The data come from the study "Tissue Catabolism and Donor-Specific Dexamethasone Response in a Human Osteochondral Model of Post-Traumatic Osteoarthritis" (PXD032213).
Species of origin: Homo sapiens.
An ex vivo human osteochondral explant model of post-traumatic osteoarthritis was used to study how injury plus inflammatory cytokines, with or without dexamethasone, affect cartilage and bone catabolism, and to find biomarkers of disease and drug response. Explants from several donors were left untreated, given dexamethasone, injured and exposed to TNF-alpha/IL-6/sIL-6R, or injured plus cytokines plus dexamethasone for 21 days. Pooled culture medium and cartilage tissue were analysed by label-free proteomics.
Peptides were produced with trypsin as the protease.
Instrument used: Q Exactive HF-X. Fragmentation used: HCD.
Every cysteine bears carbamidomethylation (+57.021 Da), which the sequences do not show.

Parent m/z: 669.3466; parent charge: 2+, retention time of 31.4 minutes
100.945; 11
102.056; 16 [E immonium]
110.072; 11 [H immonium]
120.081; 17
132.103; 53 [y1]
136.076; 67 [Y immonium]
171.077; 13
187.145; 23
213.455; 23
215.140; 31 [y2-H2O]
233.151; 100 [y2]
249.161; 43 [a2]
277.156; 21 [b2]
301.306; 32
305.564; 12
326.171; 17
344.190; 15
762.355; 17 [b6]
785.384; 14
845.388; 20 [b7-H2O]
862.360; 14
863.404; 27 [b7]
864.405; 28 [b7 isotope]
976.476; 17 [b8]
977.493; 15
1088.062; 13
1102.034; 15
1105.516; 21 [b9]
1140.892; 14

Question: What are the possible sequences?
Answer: {"YLYHGQTLETL": "99%"}